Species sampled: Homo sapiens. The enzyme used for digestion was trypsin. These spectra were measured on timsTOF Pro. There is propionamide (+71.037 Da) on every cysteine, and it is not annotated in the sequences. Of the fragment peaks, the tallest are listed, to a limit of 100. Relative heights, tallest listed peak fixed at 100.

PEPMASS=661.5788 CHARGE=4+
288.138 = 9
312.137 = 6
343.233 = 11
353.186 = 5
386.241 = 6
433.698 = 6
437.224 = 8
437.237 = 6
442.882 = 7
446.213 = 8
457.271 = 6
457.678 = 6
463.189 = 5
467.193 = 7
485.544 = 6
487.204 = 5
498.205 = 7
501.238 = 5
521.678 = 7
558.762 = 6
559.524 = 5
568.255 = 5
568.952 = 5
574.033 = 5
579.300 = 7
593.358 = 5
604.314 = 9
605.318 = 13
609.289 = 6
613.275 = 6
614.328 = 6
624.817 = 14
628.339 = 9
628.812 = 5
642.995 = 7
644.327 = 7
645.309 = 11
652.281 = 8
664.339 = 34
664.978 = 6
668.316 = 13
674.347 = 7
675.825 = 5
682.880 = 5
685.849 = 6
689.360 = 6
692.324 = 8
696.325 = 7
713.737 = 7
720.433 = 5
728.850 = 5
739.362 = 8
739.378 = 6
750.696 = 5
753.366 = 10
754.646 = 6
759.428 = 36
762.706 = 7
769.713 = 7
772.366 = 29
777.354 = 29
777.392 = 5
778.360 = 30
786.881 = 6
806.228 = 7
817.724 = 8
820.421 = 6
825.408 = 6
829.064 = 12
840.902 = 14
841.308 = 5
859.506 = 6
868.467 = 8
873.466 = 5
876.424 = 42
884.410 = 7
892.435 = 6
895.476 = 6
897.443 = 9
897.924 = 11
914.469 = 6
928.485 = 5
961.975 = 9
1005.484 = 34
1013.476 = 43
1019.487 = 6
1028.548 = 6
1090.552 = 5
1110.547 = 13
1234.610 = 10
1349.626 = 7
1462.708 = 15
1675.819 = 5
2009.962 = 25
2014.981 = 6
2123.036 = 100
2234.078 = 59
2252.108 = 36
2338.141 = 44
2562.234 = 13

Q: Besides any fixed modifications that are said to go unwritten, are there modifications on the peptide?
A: The answer is no.

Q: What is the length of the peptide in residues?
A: 22 amino acid residues.

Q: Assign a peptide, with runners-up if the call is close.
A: GTFSQLSELHCDKLHVDPENFR, 99%

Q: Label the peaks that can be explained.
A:
ion	m/z
y6	777.354
y7	876.424
y8	1013.476
y12^2+	772.366
y13^2+	840.902
y14^2+	897.443
y15^2+	961.975
y16	2009.962
y16^2+	1005.484
y17	2123.036
y19	2338.141
y20^3+	829.064
b15^2+	884.410
y5-18	644.327
y5-17	645.309
y18-17	2234.078
y20-17^2+	1234.610
b3-18	288.138